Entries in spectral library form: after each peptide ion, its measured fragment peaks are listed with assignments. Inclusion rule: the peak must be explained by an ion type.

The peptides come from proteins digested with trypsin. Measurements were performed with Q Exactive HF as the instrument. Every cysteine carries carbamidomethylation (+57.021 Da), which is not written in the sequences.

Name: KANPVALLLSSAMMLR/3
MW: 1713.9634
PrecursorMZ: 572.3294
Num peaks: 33
173.128 115 int(LS-CO)
175.072 25 int(SS)
175.119 224 y1
183.113 21 b2-NH3
197.128 28 int(PV)
199.180 144 int(LL-CO)
200.138 42 b2
201.123 139 int(LS)
227.175 91 int(LL)
271.177 21 y2-NH3
288.203 57 y2
291.172 71 b6(2+)
347.715 78 b7(2+)
382.208 31 int(ANPV)
404.253 39 b8(2+)
419.242 140 y3
460.797 22 b9(2+)
510.306 29 b5
550.284 331 y4
581.338 298 b6
621.321 249 y5
666.430 24 a7
677.401 21 b7-NH3
694.425 729 b7
708.351 393 y6
777.369 34 y7-H2O
790.484 30 b8-NH3
795.384 999 y7
807.508 673 b8
890.453 25 y8-H2O
908.468 351 y8
920.592 63 b9
1021.554 29 y9
Estimated confidence: firm

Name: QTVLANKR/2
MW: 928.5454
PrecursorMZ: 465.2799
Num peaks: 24
72.081 339 imm. V
84.045 40 imm. Q-NH3
84.081 138 imm. K-NH3
86.097 384 imm. L/I
101.071 69 a1
112.087 57 imm. R-NH3
158.092 53 y1-NH3
175.119 576 y1
201.124 42 int(TV)
202.119 50 a2
212.103 250 b2-H2O
213.086 64 b2-NH3
230.113 168 b2
301.192 277 y5(2+)
311.171 139 b3-H2O
312.158 43 b3-NH3
350.727 73 y6(2+)
417.255 248 y3
425.239 69 b4-NH3
456.276 999 precursor-H2O(2+)
488.293 806 y4
601.376 582 y5
700.451 390 y6
801.502 52 y7
Estimated confidence: firm

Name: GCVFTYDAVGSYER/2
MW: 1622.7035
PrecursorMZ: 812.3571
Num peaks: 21
120.081 308 imm. F
133.043 40 imm. C(cam)
136.075 234 imm. Y
175.119 250 y1
190.064 100 a2
218.059 999 b2
249.124 36 int(FT)
260.108 30 int(CV)
304.160 38 y2
317.128 443 b3
467.220 52 y3
527.214 36 int(FTYD)
554.257 98 y4
611.278 524 y5
710.344 266 y6
781.382 554 y7
896.411 588 y8
1059.477 682 y9
1160.520 801 y10
1307.587 708 y11
1406.665 154 y12
Estimated confidence: firm

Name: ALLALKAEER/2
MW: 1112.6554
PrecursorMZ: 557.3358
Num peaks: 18
84.081 281 imm. K-NH3
86.097 999 imm. L/I
157.133 520 a2
175.119 329 y1
185.129 602 b2
298.213 604 b3
304.162 346 y2
316.670 49 y5(2+)
369.250 330 b4
373.213 49 y6(2+)
408.734 291 y7(2+)
433.204 47 y3
465.274 479 y8(2+)
504.243 359 y4
632.336 500 y5
745.420 461 y6
816.460 547 y7
929.542 358 y8
Estimated confidence: firm

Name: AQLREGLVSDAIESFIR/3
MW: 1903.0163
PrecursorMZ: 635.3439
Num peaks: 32
157.133 75 int(AI-CO)
175.119 228 y1
183.076 57 b2-NH3
185.128 48 int(AI)
187.108 56 int(VS)
200.102 136 b2
203.066 87 int(SD)
215.139 137 int(IE-CO)
235.106 50 int(SF)
243.134 142 int(IE)
274.104 134 int(SDA)
288.202 68 y2
384.722 62 b7(2+)
435.270 89 y3
522.303 506 y4
526.282 48 b10-H2O(2+)
535.283 156 b10(2+)
633.332 93 y5-H2O
651.345 999 y5
655.355 95 b6
740.442 110 a7
764.430 485 y6
768.436 651 b7
835.467 266 y7
852.967 99 y15(2+)
867.504 259 b8
950.495 192 y8
954.528 59 b9
1019.512 56 y9-H2O
1037.525 366 y9
1069.564 272 b10
1140.602 331 b11
Estimated confidence: firm